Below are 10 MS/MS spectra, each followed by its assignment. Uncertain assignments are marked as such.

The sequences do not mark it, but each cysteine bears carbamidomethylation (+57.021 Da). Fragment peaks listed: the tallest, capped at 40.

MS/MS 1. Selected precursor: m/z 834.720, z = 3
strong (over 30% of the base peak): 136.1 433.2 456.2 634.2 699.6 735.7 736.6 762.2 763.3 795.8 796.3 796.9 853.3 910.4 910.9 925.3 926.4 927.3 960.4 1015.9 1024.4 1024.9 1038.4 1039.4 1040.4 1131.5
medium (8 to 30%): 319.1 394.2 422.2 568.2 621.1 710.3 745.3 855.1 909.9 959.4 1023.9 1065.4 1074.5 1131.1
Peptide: GNANVEVLDGDGSTILYQSNNSGR, carrying a sodium ion in place of a proton (+21.982 Da) at an undetermined site
P(correct): 40%
Neutral mass: 2501.138 Da
Annotated peaks:
ion	m/z
immonium Y	136.1
y3	319.1
y4	433.2
b5	456.2
b6-NH3	568.2
y6	634.2
y7-NH3	745.3
y7	762.2
y15²⁺	796.3
y16²⁺	853.3
y17²⁺	910.4
y8	925.3
y18²⁺	959.4
y19²⁺	1024.4
y9	1038.4

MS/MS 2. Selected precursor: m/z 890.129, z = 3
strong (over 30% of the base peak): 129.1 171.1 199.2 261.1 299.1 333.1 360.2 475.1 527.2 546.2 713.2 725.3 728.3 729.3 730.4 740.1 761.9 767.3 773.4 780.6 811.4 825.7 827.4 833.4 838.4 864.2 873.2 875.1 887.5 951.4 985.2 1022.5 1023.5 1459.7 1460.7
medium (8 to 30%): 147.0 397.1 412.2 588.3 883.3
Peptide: LLGAEHPDVATSLNNLALLYSDQGR as its M+1 isotope
P(correct): 80%
Neutral mass: 2667.365 Da (M+1 peak)
Annotated peaks:
ion	m/z
a2	199.2
y3	360.2
y4	475.1
y6	725.3
b15²⁺	767.3
b8	833.4
y7	838.4
y8	951.4
y9	1022.5
y9 M+1	1023.5

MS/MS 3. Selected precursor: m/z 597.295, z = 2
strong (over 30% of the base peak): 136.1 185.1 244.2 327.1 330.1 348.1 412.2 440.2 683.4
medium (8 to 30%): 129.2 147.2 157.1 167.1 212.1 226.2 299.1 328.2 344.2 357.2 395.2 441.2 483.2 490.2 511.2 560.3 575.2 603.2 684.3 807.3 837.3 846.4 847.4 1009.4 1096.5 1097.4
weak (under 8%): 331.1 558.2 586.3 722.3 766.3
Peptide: PSYYPNDIPK
P(correct): 99%
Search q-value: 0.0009 | Neutral mass: 1192.575 Da
Annotated peaks:
ion	m/z
immonium Y	136.1
y1	147.2
a2	157.1
b2-H2O	167.1
b2	185.1
y2-H2O	226.2
y2	244.2
b3-H2O	330.1
b3	348.1
y3	357.2
a4	483.2
b4	511.2
y5	586.3
y6	683.4
y6 M+1	684.3
b6	722.3
b7	837.3
y7	846.4
y7 M+1	847.4
y8	1009.4
y9	1096.5
y9 M+1	1097.4

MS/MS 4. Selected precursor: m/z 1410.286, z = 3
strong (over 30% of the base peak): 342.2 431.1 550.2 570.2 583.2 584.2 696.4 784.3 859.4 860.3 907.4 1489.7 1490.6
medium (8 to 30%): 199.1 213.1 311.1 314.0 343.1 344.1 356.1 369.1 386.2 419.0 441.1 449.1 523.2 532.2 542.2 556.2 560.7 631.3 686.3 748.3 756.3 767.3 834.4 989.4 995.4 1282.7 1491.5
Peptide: EM(+15.99)TAPTGFFYAAQDADSFTTPDEVEPEEGAFYIWSYK as its M+2 isotope
P(correct): 60%
Neutral mass: 4227.836 Da (M+2 peak)
Annotated peaks:
ion	m/z
y3²⁺	199.1
b4-H2O	431.1
b4	449.1
y4	583.2
y4 M+1	584.2
b7-H2O	686.3
y5	696.4
y6	859.4
y7-NH3	989.4
y12	1489.7
y12 M+1	1490.6

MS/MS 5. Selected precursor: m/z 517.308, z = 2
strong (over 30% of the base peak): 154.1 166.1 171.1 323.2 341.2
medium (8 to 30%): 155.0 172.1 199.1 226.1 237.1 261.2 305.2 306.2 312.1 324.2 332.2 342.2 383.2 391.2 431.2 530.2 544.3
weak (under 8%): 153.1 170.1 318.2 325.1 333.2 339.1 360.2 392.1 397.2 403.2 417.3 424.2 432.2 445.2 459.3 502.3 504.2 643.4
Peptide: VVLFALPGAF
P(correct): 99%
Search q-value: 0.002 | Neutral mass: 1032.601 Da
Annotated peaks:
ion	m/z
y1	166.1
a2	171.1
b2	199.1
y2	237.1
b3	312.1
y4	391.2
y4 M+1	392.1
a4	431.2
b4	459.3
a5	502.3
y5	504.2
b5	530.2
b6	643.4

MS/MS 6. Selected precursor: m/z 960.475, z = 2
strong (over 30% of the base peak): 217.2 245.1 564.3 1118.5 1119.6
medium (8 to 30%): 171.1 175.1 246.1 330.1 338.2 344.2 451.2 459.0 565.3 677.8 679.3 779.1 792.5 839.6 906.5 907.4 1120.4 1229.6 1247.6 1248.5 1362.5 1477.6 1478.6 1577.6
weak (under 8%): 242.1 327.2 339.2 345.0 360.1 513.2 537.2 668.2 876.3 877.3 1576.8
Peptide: MLVVDDEPDNLDLLYR
P(correct): 99%
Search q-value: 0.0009 | Neutral mass: 1918.935 Da
Annotated peaks:
ion	m/z
y1	175.1
a2	217.2
b2	245.1
b3-NH3	327.2
y2	338.2
b3	344.2
y3	451.2
y4	564.3
y4 M+1	565.3
y5	679.3
y6	792.5
y7	906.5
y7 M+1	907.4
y9	1118.5
y9 M+1	1119.6
y10-H2O	1229.6
y10	1247.6
y10 M+1	1248.5
y11	1362.5
y12	1477.6
y12 M+1	1478.6
y13	1576.8

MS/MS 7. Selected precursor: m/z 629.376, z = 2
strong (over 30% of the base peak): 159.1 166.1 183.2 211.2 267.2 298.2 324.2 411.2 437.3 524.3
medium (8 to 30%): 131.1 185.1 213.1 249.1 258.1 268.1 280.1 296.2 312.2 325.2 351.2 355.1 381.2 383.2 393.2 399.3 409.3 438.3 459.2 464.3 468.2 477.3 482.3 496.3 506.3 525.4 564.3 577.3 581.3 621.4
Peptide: SAVPIIISPITF
P(correct): 99%
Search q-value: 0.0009 | Neutral mass: 1256.737 Da
Annotated peaks:
ion	m/z
a2	131.1
b2	159.1
y1	166.1
y2-H2O	249.1
b3	258.1
y2	267.2
b4	355.1
y4-H2O	459.2
b5	468.2
y4	477.3
y5	564.3
b6	581.3

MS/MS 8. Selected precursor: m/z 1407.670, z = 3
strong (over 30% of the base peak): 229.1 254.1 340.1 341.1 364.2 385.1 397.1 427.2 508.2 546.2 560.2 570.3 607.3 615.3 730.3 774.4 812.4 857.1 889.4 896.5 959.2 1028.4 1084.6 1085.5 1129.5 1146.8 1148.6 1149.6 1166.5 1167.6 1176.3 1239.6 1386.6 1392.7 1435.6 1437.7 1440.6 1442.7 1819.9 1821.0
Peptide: IIHPTPDDIYFQGPGGQVYEPLSEDACAGMAAALALM(+15.99)GAR as its M+2 isotope
P(correct): 25%
Other contenders: IIHPTPDDIYFQGPGGQVYEPLSEDACAGM(+15.99)AAALALMGAR as its M+2 isotope [15%]
Neutral mass: 4219.988 Da (M+2 peak)
Annotated peaks, taking the likeliest candidate:
ion	m/z
b3	364.2
y11²⁺ or y5-NH3	546.2
b7	774.4
y9 or b8	889.4
y12	1148.6
y12 M+1	1149.6
b12	1440.6

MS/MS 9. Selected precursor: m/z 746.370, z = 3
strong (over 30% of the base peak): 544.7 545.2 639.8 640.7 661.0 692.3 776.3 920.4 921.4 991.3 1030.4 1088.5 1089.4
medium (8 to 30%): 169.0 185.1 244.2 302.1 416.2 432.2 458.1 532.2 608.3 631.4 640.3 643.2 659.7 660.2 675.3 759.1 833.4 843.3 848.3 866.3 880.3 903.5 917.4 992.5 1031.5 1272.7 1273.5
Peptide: GVTSGYDN(+0.98)AVALPASSDSQGLVK
P(correct): 65%
Neutral mass: 2236.088 Da
Annotated peaks:
ion	m/z
y4	416.2
y11²⁺	544.7
y6	631.4
b14²⁺	659.7
y8	833.4
b9-H2O	848.3
b9	866.3
y9-NH3	903.5
y9	920.4
y9 M+1	921.4
y10	991.3
y10 M+1	992.5
y11	1088.5
y11 M+1	1089.4
y13	1272.7
y13 M+1	1273.5

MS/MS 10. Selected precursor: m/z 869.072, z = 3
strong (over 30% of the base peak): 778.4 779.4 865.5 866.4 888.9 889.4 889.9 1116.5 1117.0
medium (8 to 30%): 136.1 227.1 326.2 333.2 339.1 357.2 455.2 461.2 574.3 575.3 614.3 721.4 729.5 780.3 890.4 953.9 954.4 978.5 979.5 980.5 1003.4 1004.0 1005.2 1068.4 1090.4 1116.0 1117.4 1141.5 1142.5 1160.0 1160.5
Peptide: no peptide assigned
Neutral mass: 2604.194 Da

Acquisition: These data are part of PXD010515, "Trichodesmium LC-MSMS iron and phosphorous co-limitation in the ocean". The sample material stems from Trichodesmium erythraeum IMS101. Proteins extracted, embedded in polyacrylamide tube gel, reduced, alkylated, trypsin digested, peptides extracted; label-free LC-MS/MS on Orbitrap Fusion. Experimental condition: strain: IMS101. The proteins were cleaved with trypsin. Instrument for these spectra: Orbitrap Fusion. MS2 resolution: low (0.5 m/z tolerance).